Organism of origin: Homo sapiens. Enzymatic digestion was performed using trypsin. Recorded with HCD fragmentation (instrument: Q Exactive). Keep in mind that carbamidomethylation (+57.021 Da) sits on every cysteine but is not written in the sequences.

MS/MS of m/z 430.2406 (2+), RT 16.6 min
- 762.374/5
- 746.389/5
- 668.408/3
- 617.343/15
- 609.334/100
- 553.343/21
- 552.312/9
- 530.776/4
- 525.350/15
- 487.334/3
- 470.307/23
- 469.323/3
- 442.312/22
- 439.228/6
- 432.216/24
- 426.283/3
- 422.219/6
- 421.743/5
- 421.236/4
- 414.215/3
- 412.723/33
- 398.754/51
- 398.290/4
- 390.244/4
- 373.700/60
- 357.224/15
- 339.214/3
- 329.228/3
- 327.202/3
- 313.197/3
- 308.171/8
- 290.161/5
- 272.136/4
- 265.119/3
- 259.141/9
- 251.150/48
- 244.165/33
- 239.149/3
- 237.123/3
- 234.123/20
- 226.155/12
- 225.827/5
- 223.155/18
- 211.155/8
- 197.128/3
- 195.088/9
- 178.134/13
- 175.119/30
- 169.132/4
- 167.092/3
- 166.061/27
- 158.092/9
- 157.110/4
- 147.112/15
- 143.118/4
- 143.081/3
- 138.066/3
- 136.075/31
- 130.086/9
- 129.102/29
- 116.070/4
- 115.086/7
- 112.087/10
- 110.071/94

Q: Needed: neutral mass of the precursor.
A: Multiplying (m/z − 1.00728) by 2 gives a neutral mass of 858.467 Da.

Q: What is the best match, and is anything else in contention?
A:
* LHGLYTR, 99%

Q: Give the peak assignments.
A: 110.071 -> immonium H | 112.087 -> immonium R-NH3 | 136.075 -> immonium Y | 157.110 -> y1-H2O | 158.092 -> y1-NH3 | 167.092 -> internal-HG-CO | 175.119 -> y1 | 195.088 -> internal-HG | 223.155 -> a2 | 237.123 -> internal-YT-CO | 251.150 -> b2 | 259.141 -> y2-NH3 | 265.119 -> internal-YT | 290.161 -> b3-H2O | 308.171 -> b3 | 373.700 -> y6++ | 421.236 -> precursor-H2O++ | 439.228 -> y3 | 552.312 -> y4 | 609.334 -> y5 | 746.389 -> y6

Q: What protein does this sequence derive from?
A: AT-rich interactive domain-containing protein 2 (ARID2, Q68CP9), residues 47 to 53.

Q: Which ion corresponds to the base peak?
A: You are looking at y5 at m/z 609.334, which corresponds to the last 5 residues (GLYTR), charge 1+.

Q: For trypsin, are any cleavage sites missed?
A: No missed cleavages.

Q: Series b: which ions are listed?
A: b2 and b3.